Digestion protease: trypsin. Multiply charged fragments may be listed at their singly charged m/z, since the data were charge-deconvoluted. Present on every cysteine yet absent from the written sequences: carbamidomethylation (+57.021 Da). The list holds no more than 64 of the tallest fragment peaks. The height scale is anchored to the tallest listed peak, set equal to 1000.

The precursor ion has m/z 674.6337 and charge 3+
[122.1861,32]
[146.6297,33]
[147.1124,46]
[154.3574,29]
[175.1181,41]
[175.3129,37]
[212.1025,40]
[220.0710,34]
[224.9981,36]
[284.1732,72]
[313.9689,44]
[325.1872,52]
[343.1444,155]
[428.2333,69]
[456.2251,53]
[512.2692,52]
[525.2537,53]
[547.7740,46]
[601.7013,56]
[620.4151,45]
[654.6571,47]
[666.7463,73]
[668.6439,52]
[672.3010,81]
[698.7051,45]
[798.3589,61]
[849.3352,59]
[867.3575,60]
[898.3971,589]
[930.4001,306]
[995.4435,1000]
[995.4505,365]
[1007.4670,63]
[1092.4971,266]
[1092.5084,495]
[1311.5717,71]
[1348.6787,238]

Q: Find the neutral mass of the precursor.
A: Using (m/z − 1.00728) × 3, the mass is 2020.879 Da.

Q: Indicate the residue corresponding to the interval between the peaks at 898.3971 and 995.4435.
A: The gap equals 97.0464 and corresponds to proline (P), which has a residue mass of 97.0528.

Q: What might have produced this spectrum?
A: {"MPNISEGSNPPPECPMHK": "almost certain, 99%"}

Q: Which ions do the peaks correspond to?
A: {"147.1124": "y(1)+", "212.1025": "internal-PN", "284.1732": "y(2)+", "325.1872": "internal-PNI", "343.1444": "b(3)+", "428.2333": "a(4)+", "456.2251": "b(4)+", "512.2692": "y(4)+", "525.2537": "b(5)-H2O+", "668.6439": "precursor-H2O+++", "672.3010": "b(6)+", "798.3589": "b(8)-H2O+", "898.3971": "y(7)+", "930.4001": "b(9)+", "995.4435": "y(8)+", "1092.4971": "y(9)+"}